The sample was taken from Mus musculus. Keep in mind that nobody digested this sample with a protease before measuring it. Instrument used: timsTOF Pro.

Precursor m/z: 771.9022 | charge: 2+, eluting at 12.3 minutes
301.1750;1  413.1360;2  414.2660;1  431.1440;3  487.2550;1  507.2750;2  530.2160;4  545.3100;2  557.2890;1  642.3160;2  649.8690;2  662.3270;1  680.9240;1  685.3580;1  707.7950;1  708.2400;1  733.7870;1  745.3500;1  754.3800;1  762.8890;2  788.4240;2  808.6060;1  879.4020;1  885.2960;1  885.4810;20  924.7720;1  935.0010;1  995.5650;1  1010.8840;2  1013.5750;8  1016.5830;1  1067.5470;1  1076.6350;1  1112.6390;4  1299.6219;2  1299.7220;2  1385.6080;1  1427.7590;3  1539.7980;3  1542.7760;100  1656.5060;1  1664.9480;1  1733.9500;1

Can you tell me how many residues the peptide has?
The peptide has 13 residues.

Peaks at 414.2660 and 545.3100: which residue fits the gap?
Observed 131.0440, residue mass 131.0405, matched to methionine (M).

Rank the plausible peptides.
DEWVKPKDMLGPK (99%)

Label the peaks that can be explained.
413.1360 b3-H2O, 414.2660 y4, 431.1440 b3, 530.2160 b4, 545.3100 y5, 642.3160 y6-H2O, 649.8690 y11 2+, 762.8890 precursor-H2O 2+, 788.4240 y7, 885.4810 y8, 995.5650 y9-H2O, 1013.5750 y9, 1112.6390 y10, 1299.6219 b11, 1427.7590 y12, 1542.7760 precursor